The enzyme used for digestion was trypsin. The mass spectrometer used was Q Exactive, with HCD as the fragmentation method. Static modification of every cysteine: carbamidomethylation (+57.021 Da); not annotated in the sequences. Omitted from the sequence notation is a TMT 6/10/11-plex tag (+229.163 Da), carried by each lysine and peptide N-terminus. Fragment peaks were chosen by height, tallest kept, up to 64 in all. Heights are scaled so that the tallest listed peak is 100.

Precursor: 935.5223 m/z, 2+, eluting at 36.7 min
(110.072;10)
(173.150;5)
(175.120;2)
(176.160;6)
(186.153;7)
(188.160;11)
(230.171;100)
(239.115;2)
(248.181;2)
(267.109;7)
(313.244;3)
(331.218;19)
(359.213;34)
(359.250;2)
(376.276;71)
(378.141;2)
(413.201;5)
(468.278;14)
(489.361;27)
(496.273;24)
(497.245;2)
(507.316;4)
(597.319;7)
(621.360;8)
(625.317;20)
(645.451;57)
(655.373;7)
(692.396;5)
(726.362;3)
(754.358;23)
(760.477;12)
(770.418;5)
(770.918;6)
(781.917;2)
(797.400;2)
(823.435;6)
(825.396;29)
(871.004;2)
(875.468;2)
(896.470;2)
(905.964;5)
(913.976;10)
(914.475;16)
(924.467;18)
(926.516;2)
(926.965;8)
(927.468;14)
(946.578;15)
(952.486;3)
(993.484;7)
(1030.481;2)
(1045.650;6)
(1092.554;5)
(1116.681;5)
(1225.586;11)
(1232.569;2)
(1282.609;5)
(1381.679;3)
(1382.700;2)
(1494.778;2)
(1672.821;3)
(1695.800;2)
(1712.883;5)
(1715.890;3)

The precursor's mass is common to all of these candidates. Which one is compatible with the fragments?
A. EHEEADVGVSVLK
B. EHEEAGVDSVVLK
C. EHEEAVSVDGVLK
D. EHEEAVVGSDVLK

It's C: EHEEAVSVDGVLK. The counts of b and y ions that match are 12 for A, 12 for B, 17 for C and 14 for D.

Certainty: confident, 99%
Labelled peaks:
110.072 immonium H
230.171 whole tag
239.115 internal HE-CO
267.109 internal HE
331.218 a(1)
359.213 b(1)
359.250 y(1)-NH3
376.276 y(1)
468.278 a(2)
489.361 y(2)
496.273 b(2)
497.245 b(7)-H2O^2
597.319 a(3)
625.317 b(3)
645.451 y(4)
726.362 a(4)
754.358 b(4)
760.477 y(5)
797.400 a(5)
825.396 b(5)
896.470 a(6)
924.467 b(6)
926.516 p-H2O^2
946.578 y(7)
993.484 b(7)-H2O
1045.650 y(8)
1092.554 b(8)-H2O
1116.681 y(9)
1225.586 b(9)
1282.609 b(10)
1381.679 b(11)
1494.778 b(12)